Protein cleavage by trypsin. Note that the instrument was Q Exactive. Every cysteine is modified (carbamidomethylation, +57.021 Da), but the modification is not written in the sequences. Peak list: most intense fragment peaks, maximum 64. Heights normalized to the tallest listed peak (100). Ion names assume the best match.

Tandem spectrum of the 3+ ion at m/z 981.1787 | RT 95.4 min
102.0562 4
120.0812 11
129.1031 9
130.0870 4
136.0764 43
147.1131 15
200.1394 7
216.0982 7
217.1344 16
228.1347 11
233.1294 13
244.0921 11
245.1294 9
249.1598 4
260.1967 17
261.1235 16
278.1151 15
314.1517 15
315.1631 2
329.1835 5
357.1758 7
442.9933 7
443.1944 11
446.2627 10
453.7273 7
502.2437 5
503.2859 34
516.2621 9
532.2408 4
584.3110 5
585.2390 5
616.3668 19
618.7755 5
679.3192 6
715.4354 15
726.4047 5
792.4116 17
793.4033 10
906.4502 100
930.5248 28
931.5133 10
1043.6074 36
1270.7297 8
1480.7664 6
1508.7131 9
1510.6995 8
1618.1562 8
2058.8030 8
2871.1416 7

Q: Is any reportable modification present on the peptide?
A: No modification to report.

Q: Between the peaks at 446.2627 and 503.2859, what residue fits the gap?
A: They sit 57.0232 apart, and that matches glycine (G) (residue mass 57.0215).

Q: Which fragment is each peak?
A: 102.0562 Imm-E; 120.0812 Imm-F; 129.1031 y1-H2O; 130.0870 y1-NH3; 136.0764 Imm-Y; 147.1131 y1; 200.1394 int. IN-CO; 216.0982 int. SQ; 217.1344 int. PF-CO; 228.1347 int. IN; 244.0921 int. GGE; 245.1294 int. PF; 260.1967 y2; 278.1151 int. YN; 329.1835 int. LSQ; 357.1758 int. LGGE; 446.2627 y4; 453.7273 b7 2+; 503.2859 y5; 516.2621 b4; 532.2408 int. PFSEA; 616.3668 y6; 679.3192 b5; 715.4354 y7; 792.4116 b6; 906.4502 b7; 930.5248 y9; 1043.6074 y10; 1270.7297 y12; 1508.7131 b13

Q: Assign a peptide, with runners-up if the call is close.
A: MRVEYINPFSEAAYNILSQVLGGEIK
Estimated confidence: 0.99
Could also be: none